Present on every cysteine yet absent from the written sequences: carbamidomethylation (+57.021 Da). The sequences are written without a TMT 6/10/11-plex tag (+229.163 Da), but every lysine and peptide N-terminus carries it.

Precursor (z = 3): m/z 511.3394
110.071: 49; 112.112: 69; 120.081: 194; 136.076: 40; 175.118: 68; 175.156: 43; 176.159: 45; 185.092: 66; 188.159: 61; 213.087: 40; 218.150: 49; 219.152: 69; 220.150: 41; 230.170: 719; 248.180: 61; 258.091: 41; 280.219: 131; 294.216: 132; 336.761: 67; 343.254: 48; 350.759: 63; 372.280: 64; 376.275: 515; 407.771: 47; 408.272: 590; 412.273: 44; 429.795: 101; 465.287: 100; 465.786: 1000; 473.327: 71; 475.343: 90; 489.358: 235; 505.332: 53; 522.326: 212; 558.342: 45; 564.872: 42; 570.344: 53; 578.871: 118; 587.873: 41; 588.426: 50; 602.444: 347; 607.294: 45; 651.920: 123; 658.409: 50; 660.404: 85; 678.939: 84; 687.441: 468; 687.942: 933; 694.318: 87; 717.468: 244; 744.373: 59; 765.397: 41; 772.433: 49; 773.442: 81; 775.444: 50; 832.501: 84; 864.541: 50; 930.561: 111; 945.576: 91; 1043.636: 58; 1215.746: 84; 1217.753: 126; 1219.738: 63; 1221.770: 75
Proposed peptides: {"KDIDILK": "moderate, 80%", "KDLDLLK": "very low, 15%"}
Leucine and isoleucine cannot be told apart here.
Measured neutral mass: 1530.996 Da
Assigned peaks, assuming the first: 376.275 = y1, 489.358 = y2, 602.444 = y3, 717.468 = y4, 945.576 = y6, 294.216 = b1 2+, 408.272 = b3 2+, 930.561 = b4, 465.786 = b4 2+, 1043.636 = b5, 522.326 = b5 2+, 578.871 = b6 2+, 505.332 = precursor-H2O 3+, 230.170 = tag ion

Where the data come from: The sample was prepared from Gallus gallus. Bursa ground in liquid nitrogen, TCA/acetone precipitation, SDS lysis, trypsin digestion, TMT labelling and pooling, high-pH reversed-phase fractionation into 6 fractions; nanoLC (EASY-nLC 1000) Q Exactive Plus DDA. Sample details: strain: specific-pathogen-free chicken; material: bursa of Fabricius; fraction: 5. The proteins had been digested by trypsin. Spectra from Q Exactive Plus, fragmentation method HCD.